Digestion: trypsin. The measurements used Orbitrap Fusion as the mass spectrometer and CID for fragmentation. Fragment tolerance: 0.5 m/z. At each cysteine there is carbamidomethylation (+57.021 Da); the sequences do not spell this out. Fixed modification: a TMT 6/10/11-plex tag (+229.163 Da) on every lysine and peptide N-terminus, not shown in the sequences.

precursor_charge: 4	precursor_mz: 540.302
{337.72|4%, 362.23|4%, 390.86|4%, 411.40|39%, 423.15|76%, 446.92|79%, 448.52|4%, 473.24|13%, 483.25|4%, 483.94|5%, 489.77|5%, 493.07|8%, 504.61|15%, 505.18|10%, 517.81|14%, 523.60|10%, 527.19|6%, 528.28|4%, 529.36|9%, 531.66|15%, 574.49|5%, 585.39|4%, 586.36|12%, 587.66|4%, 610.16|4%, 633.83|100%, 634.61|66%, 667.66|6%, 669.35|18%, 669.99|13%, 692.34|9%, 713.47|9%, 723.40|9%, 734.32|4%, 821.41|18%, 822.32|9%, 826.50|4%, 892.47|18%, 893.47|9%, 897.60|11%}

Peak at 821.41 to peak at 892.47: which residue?
The gap comes to 71.06. The residue that fits is alanine (A), residue mass 71.04.

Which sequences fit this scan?
- DISFEAPNAPHVFQK - confident

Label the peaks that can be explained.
[(411.40, "b5^2+"), (423.15, "y9^3+"), (446.92, "y10^3+ or b6^2+"), (489.77, "y11^3+"), (585.39, "y8^2+"), (633.83, "y9^2+"), (669.35, "y10^2+"), (692.34, "b4"), (821.41, "b5"), (822.32, "b5 13C"), (892.47, "b6"), (893.47, "b6 13C")]

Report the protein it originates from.
Protein-export protein SecB (secB, P0AG88), residues 20 to 34.

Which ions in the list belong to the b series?
b4, b5 and b6.